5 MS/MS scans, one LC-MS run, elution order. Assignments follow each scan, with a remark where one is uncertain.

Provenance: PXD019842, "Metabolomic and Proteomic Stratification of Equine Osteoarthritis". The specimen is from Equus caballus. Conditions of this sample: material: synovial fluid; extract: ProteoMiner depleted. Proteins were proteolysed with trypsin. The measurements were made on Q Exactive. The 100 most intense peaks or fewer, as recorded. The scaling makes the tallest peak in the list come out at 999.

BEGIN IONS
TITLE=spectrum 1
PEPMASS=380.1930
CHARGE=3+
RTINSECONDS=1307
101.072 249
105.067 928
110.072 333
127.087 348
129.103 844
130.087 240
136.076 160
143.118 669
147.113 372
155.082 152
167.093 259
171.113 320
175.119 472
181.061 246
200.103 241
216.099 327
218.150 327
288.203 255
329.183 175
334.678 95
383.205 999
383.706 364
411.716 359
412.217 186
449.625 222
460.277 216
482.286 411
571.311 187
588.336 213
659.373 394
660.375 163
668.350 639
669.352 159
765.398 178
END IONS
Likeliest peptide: SQTGPGEH[+57.0215]LR
Chance of being right: 0.75
Other candidates: none in contention
Identified fragments:
101.072: Imm-Q
110.072: Imm-H
175.119: y1
216.099: b2
288.203: y2
334.678: y5²⁺
383.205: y6²⁺
383.706: y6²⁺ iso1
411.716: y7²⁺
412.217: y7²⁺ iso1
482.286: y3
668.350: y5
669.352: y5 iso1
765.398: y6

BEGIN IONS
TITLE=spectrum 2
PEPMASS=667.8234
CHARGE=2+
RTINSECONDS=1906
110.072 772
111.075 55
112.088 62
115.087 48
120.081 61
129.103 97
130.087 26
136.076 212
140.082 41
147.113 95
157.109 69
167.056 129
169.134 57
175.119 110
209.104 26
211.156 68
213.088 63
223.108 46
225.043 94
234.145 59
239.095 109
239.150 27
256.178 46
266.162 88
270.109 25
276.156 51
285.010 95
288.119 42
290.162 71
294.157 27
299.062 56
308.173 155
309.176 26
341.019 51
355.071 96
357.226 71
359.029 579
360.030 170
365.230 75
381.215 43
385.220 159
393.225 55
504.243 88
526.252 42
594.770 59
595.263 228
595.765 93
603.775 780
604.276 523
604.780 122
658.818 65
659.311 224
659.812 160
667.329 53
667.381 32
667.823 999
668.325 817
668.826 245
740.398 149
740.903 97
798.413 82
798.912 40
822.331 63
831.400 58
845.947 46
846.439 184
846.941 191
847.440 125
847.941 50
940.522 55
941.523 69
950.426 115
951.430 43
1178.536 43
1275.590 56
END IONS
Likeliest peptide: no peptide assigned

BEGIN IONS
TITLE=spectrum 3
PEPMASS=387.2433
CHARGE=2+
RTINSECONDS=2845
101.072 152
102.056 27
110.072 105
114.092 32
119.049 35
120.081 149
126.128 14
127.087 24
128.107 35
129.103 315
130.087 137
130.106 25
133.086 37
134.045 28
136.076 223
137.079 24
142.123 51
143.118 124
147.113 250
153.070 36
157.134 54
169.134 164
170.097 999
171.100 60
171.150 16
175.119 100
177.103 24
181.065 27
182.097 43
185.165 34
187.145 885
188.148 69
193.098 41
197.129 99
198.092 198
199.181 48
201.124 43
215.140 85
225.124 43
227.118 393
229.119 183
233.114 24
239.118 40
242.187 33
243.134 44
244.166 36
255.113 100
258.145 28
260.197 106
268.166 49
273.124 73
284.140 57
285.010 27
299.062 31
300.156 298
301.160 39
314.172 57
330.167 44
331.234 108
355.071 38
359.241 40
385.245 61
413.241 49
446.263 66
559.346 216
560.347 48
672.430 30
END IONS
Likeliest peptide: TLLDAIK
Chance of being right: 0.95
Other candidates: none in contention
Backbone bonds with an ion: 6 of 6
Identified fragments:
129.103: y1-H2O
130.087: y1-NH3
130.106: y1-H2O iso1
147.113: y1
187.145: a2
188.148: a2 iso1
197.129: b2-H2O
215.140: b2
242.187: y2-H2O
260.197: y2
300.156: LDA internal
301.160: LDA internal iso1
331.234: y3
413.241: LLDA internal
446.263: y4
559.346: y5
560.347: y5 iso1
672.430: y6

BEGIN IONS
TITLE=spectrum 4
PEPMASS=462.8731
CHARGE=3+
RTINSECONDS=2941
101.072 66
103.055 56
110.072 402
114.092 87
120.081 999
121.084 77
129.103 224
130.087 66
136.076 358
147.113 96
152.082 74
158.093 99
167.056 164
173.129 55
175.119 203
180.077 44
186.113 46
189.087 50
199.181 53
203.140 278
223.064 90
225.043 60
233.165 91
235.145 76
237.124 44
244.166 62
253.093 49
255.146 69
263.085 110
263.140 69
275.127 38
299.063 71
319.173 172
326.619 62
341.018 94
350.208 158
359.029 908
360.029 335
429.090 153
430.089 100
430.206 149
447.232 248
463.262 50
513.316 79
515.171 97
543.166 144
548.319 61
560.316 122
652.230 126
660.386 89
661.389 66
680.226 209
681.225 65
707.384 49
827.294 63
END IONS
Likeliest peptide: C[+39.9949]FDHHFLQGSR
Chance of being right: 0.70
Other candidates: none in contention
Identified fragments:
101.072: Imm-Q
110.072: Imm-H
120.081: Imm-F
121.084: Imm-F iso1
158.093: y1-NH3
175.119: y1
253.093: DH internal
263.085: a2
275.127: HH internal
319.173: y3
430.206: y4-NH3
447.232: y4
515.171: a4
543.166: b4
560.316: y5
652.230: a5
680.226: b5
681.225: b5 iso1
707.384: y6
827.294: b6

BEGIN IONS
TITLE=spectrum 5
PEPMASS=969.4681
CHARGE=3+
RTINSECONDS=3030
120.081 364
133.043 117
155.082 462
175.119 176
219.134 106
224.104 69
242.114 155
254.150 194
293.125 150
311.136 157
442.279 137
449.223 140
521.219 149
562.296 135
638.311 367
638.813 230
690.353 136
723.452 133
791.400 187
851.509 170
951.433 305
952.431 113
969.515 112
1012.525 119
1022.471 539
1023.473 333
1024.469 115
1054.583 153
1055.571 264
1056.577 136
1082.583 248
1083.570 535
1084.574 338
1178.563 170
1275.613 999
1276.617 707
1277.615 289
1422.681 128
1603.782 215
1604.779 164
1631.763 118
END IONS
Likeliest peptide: VSVRPLAQ[+0.9840]C[+57.0215]APGSC[+57.0215]FPGVAC[+57.0215]TQTASGAR
Chance of being right: 0.75
Other candidates: VSVRPLAQC[+57.0215]APGSC[+57.0215]FPGVAC[+57.0215]TQTASGAR picked at isotope +1 (0.10)
Either deamidation, or the instrument picked a heavier isotope.
From protein: Cartilage oligomeric matrix protein (COMP, F6U3D3)
Residues: 87-114
Identified fragments for the first candidate:
120.081: Imm-F
133.043: Imm-C(cam)
155.082: PG internal
175.119: y1
224.104: PGS-H2O internal
242.114: PGS internal
254.150: PGV internal
442.279: b4
562.296: y6
638.311: y13²⁺
638.813: y13²⁺ iso1
690.353: y7
723.452: b7
791.400: y8
951.433: y9
952.431: y9 iso1
1012.525: b9
1022.471: y10
1023.473: y10 iso1
1024.469: y10 iso2
1055.571: a10
1056.577: a10 iso1
1083.570: b10
1084.574: b10 iso1
1178.563: y12
1275.613: y13
1276.617: y13 iso1
1277.615: y13 iso2
1422.681: y14
1603.782: a15
1604.779: a15 iso1
1631.763: b15